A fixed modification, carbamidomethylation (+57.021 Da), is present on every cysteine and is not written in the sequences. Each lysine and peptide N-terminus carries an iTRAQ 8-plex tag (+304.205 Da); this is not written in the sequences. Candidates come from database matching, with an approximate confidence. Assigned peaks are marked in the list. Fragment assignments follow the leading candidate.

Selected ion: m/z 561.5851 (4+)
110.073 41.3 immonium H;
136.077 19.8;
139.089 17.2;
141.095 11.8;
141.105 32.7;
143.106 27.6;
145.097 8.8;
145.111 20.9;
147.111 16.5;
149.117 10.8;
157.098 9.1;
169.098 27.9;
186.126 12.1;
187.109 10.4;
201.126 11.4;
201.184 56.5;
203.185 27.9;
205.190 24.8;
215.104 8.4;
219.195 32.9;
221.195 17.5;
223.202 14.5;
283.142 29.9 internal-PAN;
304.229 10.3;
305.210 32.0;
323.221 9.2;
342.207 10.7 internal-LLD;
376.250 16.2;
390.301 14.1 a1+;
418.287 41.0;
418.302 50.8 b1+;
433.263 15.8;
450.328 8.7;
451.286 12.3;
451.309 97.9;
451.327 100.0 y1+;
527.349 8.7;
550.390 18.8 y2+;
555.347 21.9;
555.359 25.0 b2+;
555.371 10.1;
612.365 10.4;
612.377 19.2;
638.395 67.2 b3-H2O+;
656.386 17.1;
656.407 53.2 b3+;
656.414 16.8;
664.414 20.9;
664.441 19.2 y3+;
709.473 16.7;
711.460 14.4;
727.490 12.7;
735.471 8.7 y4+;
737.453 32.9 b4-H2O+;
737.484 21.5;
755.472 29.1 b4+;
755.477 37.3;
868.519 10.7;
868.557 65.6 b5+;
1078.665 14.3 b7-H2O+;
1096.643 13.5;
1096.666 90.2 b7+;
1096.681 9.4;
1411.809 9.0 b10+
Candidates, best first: {"LHTVLLDVTDPANVK": "99%"}
PTMs: only the fixed ones
Chemical formula: C87[13C]14H171N25[15N]2O29
Precursor mass error: -1.5 ppm
Explained intensity: 42%
Backbone bonds with an ion: 11 of 14
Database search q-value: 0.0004
Neutral mass: 2242.311 Da
Stretches of unproven order: L6-D7, V8-D10

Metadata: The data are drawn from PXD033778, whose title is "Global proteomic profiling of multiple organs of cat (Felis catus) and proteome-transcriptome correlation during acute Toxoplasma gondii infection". Sample from Felis catus. Protease used: trypsin. The mass spectrometer used for acquisition was TripleTOF 5600.